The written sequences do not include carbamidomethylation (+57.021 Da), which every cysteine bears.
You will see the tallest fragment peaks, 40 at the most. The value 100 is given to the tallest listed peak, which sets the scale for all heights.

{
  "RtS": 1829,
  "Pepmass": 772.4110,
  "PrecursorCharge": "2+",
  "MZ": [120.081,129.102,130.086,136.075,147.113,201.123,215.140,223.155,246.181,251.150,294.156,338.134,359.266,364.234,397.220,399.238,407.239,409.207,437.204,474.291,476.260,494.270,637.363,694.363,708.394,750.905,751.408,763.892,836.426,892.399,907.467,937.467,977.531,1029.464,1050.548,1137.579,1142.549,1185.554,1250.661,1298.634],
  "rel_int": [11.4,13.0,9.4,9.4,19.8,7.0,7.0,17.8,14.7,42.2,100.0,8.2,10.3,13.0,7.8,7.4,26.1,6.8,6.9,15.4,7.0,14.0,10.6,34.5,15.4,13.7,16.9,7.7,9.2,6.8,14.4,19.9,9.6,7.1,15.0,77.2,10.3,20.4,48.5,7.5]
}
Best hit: (+43.01)-LHLSLNDAYDLVK, 0.99
PTMs: carbamylation on the N-terminus
Formula: C69H110N18O22
Calculated monoisotopic mass: 1542.8042 Da
Precursor mass error: +2.1 ppm
Backbone bonds with an ion: 11 of 12
Source protein: Dual specificity protein phosphatase 9 (DUSP9, Q99956)
Precursor neutral mass: 1542.807 Da
Stretches of unproven order: N6-D7
Peak labels: 129.102 = a1, 130.086 = y1-NH3, 136.075 = immonium Y, 147.113 = y1, 201.123 = int. LS, 223.155 = int. HL-CO, 246.181 = y2, 251.150 = int. HL, 294.156 = b2, 359.266 = y3, 407.239 = b3, 474.291 = y4, 476.260 = b4-H2O, 494.270 = b4, 694.363 = y12++, 708.394 = y6, 763.892 = precursor-NH3++, 836.426 = b7, 907.467 = b8, 937.467 = y8, 1050.548 = y9, 1137.579 = y10, 1185.554 = b10, 1250.661 = y11, 1298.634 = b11

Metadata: This one is from Homo sapiens. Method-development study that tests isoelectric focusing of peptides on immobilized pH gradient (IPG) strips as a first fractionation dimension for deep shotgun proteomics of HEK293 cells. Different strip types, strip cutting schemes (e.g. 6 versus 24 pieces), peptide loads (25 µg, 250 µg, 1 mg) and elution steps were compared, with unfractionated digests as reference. Digestion: trypsin. Fragmentation was carried out by HCD.